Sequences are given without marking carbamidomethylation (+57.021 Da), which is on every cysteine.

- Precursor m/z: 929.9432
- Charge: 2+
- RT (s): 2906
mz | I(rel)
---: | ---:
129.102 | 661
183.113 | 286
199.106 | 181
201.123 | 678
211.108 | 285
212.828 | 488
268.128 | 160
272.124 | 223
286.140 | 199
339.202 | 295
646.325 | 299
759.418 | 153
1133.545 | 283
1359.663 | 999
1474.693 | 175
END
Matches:
1) EVGVDPESGETITAQNGR (very likely)
Modifications: none
Calculated monoisotopic mass: 1857.8704 Da
Matched intensity: 64%
Backbone bonds with an ion: 6 of 17
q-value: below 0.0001
Measured neutral mass: 1857.872 Da
Peaks accounted for:
m/z 646.33: y6
m/z 759.42: y7
m/z 1133.55: y11
m/z 1359.66: y13
m/z 1474.69: y14
m/z 286.14: b3
m/z 211.11: b2-H2O
m/z 268.13: b3-H2O
m/z 201.12: a2
m/z 272.12: GVD internal

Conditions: The sample was obtained from Microbacterium sp. LEw-1055. Sample details: strain: Viu22. Digestion protease: trypsin. Mass spectrometer used: Q Exactive HF.